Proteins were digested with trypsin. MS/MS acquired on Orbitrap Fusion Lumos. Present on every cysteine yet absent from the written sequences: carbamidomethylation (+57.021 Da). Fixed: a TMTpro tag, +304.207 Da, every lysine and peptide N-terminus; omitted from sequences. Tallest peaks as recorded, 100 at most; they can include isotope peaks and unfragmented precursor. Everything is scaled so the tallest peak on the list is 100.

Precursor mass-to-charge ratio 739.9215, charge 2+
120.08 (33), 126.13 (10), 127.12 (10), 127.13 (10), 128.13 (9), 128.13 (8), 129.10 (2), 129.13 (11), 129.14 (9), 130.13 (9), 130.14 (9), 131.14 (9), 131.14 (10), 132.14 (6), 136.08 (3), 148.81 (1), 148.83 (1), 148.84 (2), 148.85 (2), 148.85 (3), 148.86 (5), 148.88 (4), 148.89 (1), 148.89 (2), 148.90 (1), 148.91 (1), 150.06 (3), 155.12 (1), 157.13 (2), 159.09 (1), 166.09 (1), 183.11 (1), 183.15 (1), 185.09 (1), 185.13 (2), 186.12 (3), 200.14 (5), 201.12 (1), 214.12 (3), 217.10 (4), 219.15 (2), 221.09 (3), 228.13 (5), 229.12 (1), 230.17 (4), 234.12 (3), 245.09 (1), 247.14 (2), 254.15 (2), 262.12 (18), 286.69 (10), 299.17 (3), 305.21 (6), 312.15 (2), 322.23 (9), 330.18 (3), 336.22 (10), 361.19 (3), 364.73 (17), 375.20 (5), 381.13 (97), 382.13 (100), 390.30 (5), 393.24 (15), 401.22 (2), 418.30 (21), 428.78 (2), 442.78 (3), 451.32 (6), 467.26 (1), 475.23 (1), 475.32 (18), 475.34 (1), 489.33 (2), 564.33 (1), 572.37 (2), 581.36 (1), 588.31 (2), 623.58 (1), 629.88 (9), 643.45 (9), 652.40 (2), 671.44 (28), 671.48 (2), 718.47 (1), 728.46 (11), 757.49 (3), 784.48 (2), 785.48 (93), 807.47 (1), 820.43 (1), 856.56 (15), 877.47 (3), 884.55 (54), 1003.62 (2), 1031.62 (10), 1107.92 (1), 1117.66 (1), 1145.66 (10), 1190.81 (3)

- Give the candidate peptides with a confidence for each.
  LGPVGGVFNLAM
Estimated probability: 0.99
Next best: none found

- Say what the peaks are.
  150.06: y1
221.09: y2
418.30: b1
475.32: b2
572.37: b3
671.44: b4
728.46: b5
785.48: b6
884.55: b7
1031.62: b8
1145.66: b9
390.30: a1
643.45: a4
757.49: a6
856.56: a7
1003.62: a8
1117.66: a9
214.12: VGG internal
254.15: GPV internal
299.17: NLA internal
361.19: VFN internal
375.20: FNL internal
120.08: imm F
305.21: whole tag
126.13: reporter
127.12: reporter
127.13: reporter
128.13: reporter
128.13: reporter
129.13: reporter
129.14: reporter
130.13: reporter
130.14: reporter
131.14: reporter
131.14: reporter
132.14: reporter

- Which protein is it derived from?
  Fatty acid synthase (Fasn, P19096), residues 1955 to 1966.